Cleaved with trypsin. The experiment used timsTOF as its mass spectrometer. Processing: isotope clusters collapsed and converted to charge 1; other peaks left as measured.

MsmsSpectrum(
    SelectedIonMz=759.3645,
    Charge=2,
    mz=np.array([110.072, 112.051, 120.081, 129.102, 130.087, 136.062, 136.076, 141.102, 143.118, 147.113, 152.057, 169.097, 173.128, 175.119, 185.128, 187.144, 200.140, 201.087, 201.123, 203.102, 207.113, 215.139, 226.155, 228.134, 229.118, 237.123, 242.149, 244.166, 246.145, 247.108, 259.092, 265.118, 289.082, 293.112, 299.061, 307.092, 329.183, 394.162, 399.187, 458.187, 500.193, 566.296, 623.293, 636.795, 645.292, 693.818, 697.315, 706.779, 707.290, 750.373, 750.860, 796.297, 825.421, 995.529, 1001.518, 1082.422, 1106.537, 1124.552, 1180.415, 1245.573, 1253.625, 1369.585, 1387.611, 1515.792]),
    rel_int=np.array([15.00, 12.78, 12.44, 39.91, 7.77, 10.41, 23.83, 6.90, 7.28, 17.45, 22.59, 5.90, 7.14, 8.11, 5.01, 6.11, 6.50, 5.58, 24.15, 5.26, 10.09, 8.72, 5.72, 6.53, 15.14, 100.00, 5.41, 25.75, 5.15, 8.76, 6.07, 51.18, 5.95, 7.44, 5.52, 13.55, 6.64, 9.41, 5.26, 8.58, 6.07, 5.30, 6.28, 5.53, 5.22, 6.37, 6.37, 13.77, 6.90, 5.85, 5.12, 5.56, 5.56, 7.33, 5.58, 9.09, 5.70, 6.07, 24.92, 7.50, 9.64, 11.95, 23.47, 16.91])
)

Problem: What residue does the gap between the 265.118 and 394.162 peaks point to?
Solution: The gap equals 129.044 and corresponds to glutamate (E), which has a residue mass of 129.043.

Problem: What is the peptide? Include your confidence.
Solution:
1. TYEEGLKHEANNL | 0.99

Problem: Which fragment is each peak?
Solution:
246.145,y_2
825.421,y_7
995.529,y_9
1253.625,y_11
265.118,b_2
394.162,b_3
636.795,b_11^2+
693.818,b_12^2+
228.134,y_2-18
229.118,y_2-17
247.108,b_2-18
1369.585,b_12-17
237.123,a_2
750.860,p-17^2+
110.072,Imm-H
136.076,Imm-Y

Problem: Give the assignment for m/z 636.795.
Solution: The peak at m/z 636.795 comes from b_11^2+, that is, the first 11 residues (TYEEGLKHEAN), charge 2+.

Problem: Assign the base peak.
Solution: m/z 237.123 = a_2; the first 2 residues (TY), charge 1+, minus CO.

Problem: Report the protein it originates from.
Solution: Stress-induced-phosphoprotein 1 (Stip1, Q60864), residues 94 to 106.

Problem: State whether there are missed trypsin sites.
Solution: 1 left uncut: after K7.